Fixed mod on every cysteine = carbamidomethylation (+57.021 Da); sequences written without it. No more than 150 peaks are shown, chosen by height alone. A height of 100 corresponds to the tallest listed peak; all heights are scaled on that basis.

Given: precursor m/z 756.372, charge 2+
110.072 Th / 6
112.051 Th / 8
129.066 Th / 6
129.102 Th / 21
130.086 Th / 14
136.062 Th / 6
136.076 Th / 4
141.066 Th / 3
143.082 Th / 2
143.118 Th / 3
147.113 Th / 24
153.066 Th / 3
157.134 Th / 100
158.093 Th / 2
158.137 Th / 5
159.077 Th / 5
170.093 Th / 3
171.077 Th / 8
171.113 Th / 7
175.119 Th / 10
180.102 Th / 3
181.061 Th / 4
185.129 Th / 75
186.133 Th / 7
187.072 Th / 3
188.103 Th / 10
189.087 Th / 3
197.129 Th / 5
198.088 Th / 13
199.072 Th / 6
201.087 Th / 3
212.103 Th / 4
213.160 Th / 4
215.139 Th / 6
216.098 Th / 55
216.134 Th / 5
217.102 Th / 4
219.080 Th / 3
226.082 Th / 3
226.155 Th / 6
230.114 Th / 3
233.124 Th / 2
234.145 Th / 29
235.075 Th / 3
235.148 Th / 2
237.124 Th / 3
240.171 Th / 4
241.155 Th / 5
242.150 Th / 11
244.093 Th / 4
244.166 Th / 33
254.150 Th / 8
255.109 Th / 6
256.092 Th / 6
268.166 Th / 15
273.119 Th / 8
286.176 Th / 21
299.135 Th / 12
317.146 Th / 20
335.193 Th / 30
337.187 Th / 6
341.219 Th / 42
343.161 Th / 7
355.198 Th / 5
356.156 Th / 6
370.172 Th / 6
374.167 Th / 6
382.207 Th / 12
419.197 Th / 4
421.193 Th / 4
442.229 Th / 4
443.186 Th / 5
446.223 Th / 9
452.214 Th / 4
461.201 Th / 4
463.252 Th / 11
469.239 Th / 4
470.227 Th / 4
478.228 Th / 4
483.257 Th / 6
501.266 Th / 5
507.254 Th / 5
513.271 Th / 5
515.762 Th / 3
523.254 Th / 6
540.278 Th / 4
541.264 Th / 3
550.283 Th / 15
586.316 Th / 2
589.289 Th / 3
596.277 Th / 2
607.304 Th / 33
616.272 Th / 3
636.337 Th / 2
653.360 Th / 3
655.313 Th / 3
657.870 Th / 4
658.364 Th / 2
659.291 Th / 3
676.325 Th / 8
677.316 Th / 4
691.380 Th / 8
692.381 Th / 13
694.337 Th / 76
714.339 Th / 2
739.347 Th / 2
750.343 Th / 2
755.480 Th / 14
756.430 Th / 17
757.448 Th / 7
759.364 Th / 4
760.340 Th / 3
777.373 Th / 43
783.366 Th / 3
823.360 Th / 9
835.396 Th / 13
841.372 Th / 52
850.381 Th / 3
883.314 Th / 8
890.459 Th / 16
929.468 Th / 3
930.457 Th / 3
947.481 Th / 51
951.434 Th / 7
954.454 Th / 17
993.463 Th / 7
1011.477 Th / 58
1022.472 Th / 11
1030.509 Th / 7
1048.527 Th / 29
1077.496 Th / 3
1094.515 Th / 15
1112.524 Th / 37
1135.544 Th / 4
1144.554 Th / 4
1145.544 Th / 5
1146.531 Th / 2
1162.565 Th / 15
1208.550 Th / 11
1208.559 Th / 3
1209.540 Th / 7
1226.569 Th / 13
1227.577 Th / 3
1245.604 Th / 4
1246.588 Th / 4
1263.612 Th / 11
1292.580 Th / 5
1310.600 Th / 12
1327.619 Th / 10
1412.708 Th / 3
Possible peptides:
* ALTNTGLM(ox)SGSQTSK (very strong)
Molecular formula: C60H106N18O25S
Bonds covered: 13 of 14
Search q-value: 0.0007
Measured neutral mass: 1510.729 Da
Residues the ladder does not order: A1-L2
Annotated peaks: y1-H2O 129.102, y1-NH3 130.086, TG-H2O internal 141.066, GL-CO internal 143.118, y1 147.113, a2 157.134, a2 isotope 158.137, TG internal 159.077, TS-H2O internal 171.077, GL internal 171.113, b2 185.129, b2 isotope 186.133, TN-CO internal 188.103, TS internal 189.087, LT-H2O internal 197.129, TN-H2O internal 198.088, QT-H2O internal 212.103, LT internal 215.139, TN internal 216.098, y2-H2O 216.134, TN internal isotope 217.102, QT internal 230.114, y2 234.145, M(ox)S internal 235.075, y2 isotope 235.148, NTG-H2O internal 255.109, b3-H2O 268.166, NTG internal 273.119, b3 286.176, TNT-H2O internal 299.135, TNT internal 317.146, y3 335.193, TNTG internal 374.167, b4-H2O 382.207, TGLM(ox) internal 419.197, y8^2 421.193, y4-NH3 446.223, y4 463.252, b5-H2O 483.257, b5 501.266, b6-H2O 540.278, b6-NH3 541.264, y5 550.283, y6-H2O 589.289, y6 607.304, b7-H2O 653.360, y13-H2O^2 655.313, y7-H2O 676.325, y7-NH3 677.316, y7 694.337, y8-CH4SO 777.373, y8-H2O 823.360, y8 841.372, y9-CH4SO 890.459, y10-CH4SO 947.481, y9 954.454, y10-H2O 993.463, y10 1011.477, y11-CH4SO 1048.527, y11-H2O 1094.515, y11 1112.524, y12-CH4SO 1162.565, y12-H2O 1208.550, y12 1226.569, y12 isotope 1227.577, y13-CH4SO 1263.612, y13-NH3 1310.600, y13 1327.619

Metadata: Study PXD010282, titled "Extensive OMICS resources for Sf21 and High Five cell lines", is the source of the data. The study covers Spodoptera frugiperda and Trichoplusia ni. Experimental condition: strain: Sf21; material: cells; extract: tryptic peptides, high pH reversed-phase prefractionated; method: MaxQuant Andromeda peak list, HCD FTMS. The digesting enzyme was trypsin. Fragment m/z values are singly charged equivalents where a charge could be assigned, and as recorded otherwise.